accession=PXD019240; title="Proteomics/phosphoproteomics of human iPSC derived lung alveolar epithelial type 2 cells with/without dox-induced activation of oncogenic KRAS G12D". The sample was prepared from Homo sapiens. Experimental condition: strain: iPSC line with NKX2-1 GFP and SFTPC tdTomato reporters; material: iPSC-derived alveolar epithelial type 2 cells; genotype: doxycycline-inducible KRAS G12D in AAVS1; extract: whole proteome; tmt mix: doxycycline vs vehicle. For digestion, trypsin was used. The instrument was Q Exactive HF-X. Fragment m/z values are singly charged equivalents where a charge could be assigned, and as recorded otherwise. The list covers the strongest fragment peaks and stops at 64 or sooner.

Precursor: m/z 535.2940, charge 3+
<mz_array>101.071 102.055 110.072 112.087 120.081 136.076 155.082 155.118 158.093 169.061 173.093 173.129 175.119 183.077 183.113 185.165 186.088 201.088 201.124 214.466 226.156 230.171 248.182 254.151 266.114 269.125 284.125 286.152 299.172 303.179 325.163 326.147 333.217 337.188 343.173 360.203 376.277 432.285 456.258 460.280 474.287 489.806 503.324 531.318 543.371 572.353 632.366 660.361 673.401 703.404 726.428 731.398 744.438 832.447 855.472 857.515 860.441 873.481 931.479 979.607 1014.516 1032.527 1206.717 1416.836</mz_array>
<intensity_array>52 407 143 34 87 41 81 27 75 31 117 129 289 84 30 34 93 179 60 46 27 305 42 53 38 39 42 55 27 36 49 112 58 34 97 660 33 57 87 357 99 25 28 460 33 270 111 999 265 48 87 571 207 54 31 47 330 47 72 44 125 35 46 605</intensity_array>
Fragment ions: 175.119 is y(1) | 303.179 is y(2) | 360.203 is y(3) | 572.353 is y(5) | 673.401 is y(6) | 744.438 is y(7) | 873.481 is y(8) | 460.280 is b(2) | 531.318 is b(3) | 660.361 is b(4) | 731.398 is b(5) | 860.441 is b(6) | 931.479 is b(7) | 1032.527 is b(8) | 158.093 is y(1)-17 | 286.152 is y(2)-17 | 343.173 is y(3)-17 | 456.258 is y(4)-17 | 726.428 is y(7)-18 | 855.472 is y(8)-18 | 1014.516 is b(8)-18 | 333.217 is a(1) | 432.285 is a(2) | 503.324 is a(3) | 632.366 is a(4) | 703.404 is a(5) | 832.447 is a(6) | 155.082 is internal-AT-18 | 173.093 is internal-AT | 173.129 is internal-TV-28 | 183.077 is internal-AE-18 | 183.113 is internal-TV-18 | 186.088 is internal-GQ | 201.088 is internal-AE | 201.124 is internal-TV | 299.172 is internal-LGQ | 101.071 is immonium Q | 102.055 is immonium E | 112.087 is immonium R-17 | 230.171 is intact tag
Candidates, best first: {"(tmt)-MVAEAEATVLGQR": 0.99}
Formula: C65[13C]4H119N18[15N]O22S
Calculated monoisotopic mass: 1602.8602 Da
Precursor error: -0.0 ppm
Explained intensity: 80%
Backbone bonds with an ion: 10 of 12
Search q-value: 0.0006
Protein: Cingulin (CGN, Q9P2M7)
Residues: 705-717
Observed mass: 1602.860 Da
Order taken from the database: M1-V2, V9-L10